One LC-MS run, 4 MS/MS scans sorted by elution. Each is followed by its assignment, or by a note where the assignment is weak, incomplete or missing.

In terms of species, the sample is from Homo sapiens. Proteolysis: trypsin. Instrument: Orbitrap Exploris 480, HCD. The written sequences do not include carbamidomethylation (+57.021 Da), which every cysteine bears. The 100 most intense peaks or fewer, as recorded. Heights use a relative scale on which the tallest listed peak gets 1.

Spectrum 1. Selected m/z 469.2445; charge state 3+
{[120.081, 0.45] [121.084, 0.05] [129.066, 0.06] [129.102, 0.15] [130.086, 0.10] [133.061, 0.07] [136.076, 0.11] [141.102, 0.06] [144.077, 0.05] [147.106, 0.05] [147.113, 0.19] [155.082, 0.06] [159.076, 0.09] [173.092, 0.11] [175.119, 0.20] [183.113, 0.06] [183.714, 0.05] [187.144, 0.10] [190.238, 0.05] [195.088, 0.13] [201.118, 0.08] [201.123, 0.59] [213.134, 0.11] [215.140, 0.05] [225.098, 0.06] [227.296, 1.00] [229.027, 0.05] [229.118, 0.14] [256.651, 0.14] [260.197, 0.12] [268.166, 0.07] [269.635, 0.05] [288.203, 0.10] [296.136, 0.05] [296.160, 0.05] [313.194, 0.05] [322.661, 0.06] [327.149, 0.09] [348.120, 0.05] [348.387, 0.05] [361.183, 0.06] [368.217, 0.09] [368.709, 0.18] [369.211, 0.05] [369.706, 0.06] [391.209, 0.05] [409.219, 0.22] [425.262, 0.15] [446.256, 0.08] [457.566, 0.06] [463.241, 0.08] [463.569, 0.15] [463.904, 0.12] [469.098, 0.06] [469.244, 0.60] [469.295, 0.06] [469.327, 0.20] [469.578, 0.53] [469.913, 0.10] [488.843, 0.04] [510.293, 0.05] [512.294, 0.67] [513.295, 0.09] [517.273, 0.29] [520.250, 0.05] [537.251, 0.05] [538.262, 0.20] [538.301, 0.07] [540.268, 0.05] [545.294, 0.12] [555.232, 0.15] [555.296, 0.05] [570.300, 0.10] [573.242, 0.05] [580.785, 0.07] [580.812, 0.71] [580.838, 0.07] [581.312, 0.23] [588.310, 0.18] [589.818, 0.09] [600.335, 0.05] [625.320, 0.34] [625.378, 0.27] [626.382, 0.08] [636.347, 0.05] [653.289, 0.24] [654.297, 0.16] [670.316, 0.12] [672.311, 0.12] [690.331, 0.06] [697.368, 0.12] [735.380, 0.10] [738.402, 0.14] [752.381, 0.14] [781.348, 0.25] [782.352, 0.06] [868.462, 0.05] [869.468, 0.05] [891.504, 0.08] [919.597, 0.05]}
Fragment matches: y(1) at 175.119; b(2) at 195.088; y(3)++ at 213.134; y(4)++ at 256.651; b(5)++ at 269.635; y(2) at 288.203; b(3) at 296.136; y(5)++ at 313.194; b(6)++ at 327.149; y(6)-H2O++ at 368.217; y(6)-NH3++ at 368.709; y(6)-NH3++ isotope at 369.211; b(4)-H2O at 391.209; b(4) at 409.219; y(3) at 425.262; precursor-H2O+++ at 463.241; precursor-NH3+++ at 463.569; precursor-NH3+++ isotope at 463.904; precursor+++ at 469.244; precursor+++ isotope at 469.578; precursor+++ 2nd isotope at 469.913; y(4) at 512.294; y(4) isotope at 513.295; b(5)-H2O at 520.250; b(5) at 538.262; y(5) at 625.378; y(5) isotope at 626.382; b(6) at 653.289; b(6) isotope at 654.297; b(7) at 781.348; b(7) isotope at 782.352; y(7) at 868.462; y(7) isotope at 869.468
Rank 1: HGTLEDQLSHLR (confidence 99%)
Precursor error: +0.5 ppm
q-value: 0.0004
Protein: Alpha-actinin-1 (ACTN1, P12814)

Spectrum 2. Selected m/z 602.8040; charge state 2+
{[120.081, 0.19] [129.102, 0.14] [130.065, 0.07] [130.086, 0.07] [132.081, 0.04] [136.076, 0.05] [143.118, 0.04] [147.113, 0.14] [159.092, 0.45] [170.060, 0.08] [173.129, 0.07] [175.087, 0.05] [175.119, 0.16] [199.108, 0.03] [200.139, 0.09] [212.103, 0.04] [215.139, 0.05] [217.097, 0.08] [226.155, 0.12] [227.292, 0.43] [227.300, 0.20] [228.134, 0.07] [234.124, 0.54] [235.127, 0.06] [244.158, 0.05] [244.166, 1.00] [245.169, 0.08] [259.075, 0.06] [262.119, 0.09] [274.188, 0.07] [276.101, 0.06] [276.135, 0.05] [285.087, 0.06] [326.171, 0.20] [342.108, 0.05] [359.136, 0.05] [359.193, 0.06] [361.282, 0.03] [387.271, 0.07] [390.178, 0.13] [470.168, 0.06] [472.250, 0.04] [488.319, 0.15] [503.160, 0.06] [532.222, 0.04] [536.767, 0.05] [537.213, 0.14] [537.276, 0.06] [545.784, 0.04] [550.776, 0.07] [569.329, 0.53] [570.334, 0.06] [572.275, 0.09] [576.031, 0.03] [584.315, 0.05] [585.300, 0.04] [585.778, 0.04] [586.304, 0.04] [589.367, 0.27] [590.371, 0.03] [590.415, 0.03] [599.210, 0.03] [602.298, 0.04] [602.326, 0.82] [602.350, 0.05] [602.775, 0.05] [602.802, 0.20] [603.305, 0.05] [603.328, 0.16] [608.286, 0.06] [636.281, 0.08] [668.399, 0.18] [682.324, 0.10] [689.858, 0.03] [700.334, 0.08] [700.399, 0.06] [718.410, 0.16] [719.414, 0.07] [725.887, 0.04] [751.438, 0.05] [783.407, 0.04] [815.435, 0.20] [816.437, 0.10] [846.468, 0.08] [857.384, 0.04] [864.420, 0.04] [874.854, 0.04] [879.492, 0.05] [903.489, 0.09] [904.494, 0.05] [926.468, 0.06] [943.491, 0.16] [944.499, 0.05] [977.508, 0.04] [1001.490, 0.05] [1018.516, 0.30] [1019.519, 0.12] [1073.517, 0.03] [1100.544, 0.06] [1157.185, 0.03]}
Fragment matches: -
Rank 1: not identified

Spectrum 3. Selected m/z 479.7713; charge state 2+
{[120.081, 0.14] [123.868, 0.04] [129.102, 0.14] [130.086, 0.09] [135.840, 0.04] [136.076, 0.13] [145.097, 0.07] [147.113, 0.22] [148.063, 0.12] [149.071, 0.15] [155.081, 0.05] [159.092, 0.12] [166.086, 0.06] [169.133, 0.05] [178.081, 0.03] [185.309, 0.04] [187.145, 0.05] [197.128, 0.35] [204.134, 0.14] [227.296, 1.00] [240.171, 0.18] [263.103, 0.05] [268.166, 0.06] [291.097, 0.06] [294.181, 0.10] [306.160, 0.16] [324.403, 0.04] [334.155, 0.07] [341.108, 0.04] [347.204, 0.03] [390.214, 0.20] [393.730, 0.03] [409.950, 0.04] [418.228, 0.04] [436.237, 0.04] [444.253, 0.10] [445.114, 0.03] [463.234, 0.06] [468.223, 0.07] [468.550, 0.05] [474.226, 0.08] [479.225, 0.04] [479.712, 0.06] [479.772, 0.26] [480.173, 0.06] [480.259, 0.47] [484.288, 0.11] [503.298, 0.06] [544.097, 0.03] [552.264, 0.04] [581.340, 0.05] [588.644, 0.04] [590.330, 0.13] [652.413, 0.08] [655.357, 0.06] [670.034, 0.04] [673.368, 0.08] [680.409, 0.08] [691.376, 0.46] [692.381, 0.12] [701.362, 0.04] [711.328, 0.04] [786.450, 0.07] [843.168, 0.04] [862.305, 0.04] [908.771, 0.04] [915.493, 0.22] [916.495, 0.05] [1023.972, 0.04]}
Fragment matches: y(1)-H2O at 129.102; y(1)-NH3 at 130.086; a(2) at 145.097; y(1) at 147.113; b(2)-H2O at 155.081; imm(W) at 159.092; y(2) at 204.134; b(3)-H2O at 268.166; y(3) at 390.214; y(7)++ at 393.730; y(8)++ at 444.253; precursor++ at 479.772; y(4) at 503.298; y(5) at 590.330; y(6)-H2O at 655.357; y(6) at 673.368; y(7) at 786.450
Rank 1: ATIT(-18.01)SLWGK (confidence 60%); alternatively AT(-18.01)ITSLWGK (confidence 25%)

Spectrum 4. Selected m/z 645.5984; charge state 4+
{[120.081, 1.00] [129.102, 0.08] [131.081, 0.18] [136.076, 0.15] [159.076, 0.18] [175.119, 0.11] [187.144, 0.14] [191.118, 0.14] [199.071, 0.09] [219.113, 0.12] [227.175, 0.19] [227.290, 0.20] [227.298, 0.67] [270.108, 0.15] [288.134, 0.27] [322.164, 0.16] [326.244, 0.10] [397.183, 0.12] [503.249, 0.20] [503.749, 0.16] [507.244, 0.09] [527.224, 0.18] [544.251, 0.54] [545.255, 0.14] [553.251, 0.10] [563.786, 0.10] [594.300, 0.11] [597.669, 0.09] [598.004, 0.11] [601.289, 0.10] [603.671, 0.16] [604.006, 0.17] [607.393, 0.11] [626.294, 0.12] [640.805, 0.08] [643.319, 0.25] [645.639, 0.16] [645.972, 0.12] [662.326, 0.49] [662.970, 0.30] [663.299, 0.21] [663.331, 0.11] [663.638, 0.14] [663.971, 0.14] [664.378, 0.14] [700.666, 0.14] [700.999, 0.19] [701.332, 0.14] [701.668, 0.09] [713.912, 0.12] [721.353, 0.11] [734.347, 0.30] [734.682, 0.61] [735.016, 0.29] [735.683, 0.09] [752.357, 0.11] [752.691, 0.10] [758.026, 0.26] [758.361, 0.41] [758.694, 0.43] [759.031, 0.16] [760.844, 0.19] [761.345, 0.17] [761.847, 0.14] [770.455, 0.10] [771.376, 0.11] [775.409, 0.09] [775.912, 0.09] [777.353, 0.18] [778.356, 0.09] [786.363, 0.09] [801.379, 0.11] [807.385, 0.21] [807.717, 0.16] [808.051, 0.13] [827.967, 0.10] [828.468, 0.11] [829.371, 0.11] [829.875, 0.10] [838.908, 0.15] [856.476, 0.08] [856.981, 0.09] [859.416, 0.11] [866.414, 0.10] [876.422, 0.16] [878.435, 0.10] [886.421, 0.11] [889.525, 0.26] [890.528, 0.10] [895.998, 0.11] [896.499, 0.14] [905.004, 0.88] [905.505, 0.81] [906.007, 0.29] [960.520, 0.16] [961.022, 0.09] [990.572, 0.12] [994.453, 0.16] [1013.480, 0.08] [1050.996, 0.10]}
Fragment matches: imm(F) at 120.081; y(1)-H2O at 129.102; int. PGD at 270.108; int. LVL at 326.244; b(4) at 397.183; b(5)-NH3 at 527.224; b(5) at 544.251; b(5) isotope at 545.255; y(17)+++ at 603.671; y(17)+++ isotope at 604.006; y(5) at 607.393; b(6)-NH3 at 626.294; b(6) at 643.319; y(12)++ at 664.378; y(13)++ at 713.912; y(14)++ at 770.455; b(7) at 771.376; y(15)++ at 827.967; y(15)++ isotope at 828.468; y(16)++ at 856.476; y(16)++ isotope at 856.981; y(8) at 889.525; y(8) isotope at 890.528; y(17)-H2O++ at 895.998; y(17)-NH3++ at 896.499; y(17)++ at 905.004; y(17)++ isotope at 905.505; y(17)++ 2nd isotope at 906.007; y(18)-NH3++ at 960.520; y(18)-NH3++ isotope at 961.022; y(9) at 990.572
Rank 1: PNANFVQPGDLVLSHTPGQPLHIK (confidence 99%)
Precursor error: -0.4 ppm
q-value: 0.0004
Protein: Filamin A-interacting protein 1-like (FILIP1L, Q4L180)